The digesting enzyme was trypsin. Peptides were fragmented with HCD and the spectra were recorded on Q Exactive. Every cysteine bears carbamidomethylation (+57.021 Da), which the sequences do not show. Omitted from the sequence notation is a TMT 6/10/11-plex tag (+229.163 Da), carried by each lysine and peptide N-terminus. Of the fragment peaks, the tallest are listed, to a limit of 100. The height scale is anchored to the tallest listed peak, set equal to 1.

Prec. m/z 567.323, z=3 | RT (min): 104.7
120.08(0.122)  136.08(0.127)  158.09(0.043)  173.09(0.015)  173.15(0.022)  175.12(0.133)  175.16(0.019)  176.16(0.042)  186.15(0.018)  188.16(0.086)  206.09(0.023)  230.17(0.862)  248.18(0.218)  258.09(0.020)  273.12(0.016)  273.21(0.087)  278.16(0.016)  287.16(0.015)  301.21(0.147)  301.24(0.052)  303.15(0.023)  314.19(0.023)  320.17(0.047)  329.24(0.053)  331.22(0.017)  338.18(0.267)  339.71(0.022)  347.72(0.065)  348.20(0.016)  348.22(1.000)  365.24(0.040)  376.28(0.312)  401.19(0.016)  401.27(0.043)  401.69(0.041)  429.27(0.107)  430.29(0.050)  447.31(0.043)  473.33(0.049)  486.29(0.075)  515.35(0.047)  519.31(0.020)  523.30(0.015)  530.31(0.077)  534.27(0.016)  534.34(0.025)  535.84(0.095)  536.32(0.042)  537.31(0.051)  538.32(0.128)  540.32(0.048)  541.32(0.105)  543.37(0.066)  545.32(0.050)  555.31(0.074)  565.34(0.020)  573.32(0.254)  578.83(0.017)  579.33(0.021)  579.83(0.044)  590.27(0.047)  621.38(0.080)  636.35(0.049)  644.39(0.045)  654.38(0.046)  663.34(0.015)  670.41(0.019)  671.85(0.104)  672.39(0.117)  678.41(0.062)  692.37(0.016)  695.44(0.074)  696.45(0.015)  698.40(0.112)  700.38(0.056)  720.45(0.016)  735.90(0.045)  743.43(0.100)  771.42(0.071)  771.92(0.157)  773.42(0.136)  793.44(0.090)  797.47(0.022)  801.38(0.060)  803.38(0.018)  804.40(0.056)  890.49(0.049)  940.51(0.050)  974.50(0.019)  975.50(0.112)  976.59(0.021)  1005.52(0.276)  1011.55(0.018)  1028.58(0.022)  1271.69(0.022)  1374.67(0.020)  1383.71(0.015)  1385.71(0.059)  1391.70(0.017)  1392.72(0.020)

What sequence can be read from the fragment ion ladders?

Precursor m/z = 567.323, charge = 3+, neutral mass = 1698.947 Da.

The y-ion series, read from the C-terminus, with a start of 19.018 (water plus a proton):
y1 376.28: +357.26 = K(+229.16)
y3 695.44: +319.16 = tentatively R + Y, order unknown
y? 1028.58: +333.14 = tentatively F + W, order unknown
y? 1271.69: +243.11 = tentatively G + W, order unknown
Intact peptide (MH+) less the final y ion: 428.26 = tentatively A + Q, after taking off the terminal +229.16, order unknown

For the b series, read from the N-terminus and start from a proton (1.007):
b1 301.21: +300.20 = A with the terminal +229.16
b2 429.27: +128.06 = Q
b3 486.29: +57.02 = G
b4 573.32: +87.03 = S
b5 672.39: +99.07 = V
b6 743.43: +71.04 = A
b7 890.49: +147.06 = F
b8 1005.52: +115.03 = D
From the final b ion to the full peptide (MH+, water subtracted): 676.42 = a gap, left open

Putting the steps together: AQGSVAFD{319.16}K. This is not a full sequence.

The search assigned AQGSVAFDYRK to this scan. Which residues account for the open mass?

319.16 Da is YR, whose residues add up to 319.164.
Total: 1698.946 Da calculated, 1698.947 Da from the precursor.

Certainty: secure, 99%
Marked peaks: F immonium = 120.08, Y immonium = 136.08, tag ion = 230.17, internal QGS = 273.12, a(1) = 273.21, b(1) = 301.21, internal YR = 320.17, y(3)-NH3++ = 339.71, y(3)++ = 348.22, y(1) = 376.28, a(2) = 401.27, b(2) = 429.27, b(3) = 486.29, y(2)-NH3 = 515.35, a(4) = 545.32, b(4)-H2O = 555.31, b(4) = 573.32, y(9)++ = 636.35, a(5) = 644.39, b(5)-H2O = 654.38, b(5) = 672.39, y(3)-NH3 = 678.41, y(3) = 695.44, y(10)++ = 700.38, b(6) = 743.43, y(4)-NH3 = 793.44, b(7) = 890.49, y(5)-NH3 = 940.51, b(8) = 1005.52, y(6)-NH3 = 1011.55, y(6) = 1028.58, y(9) = 1271.69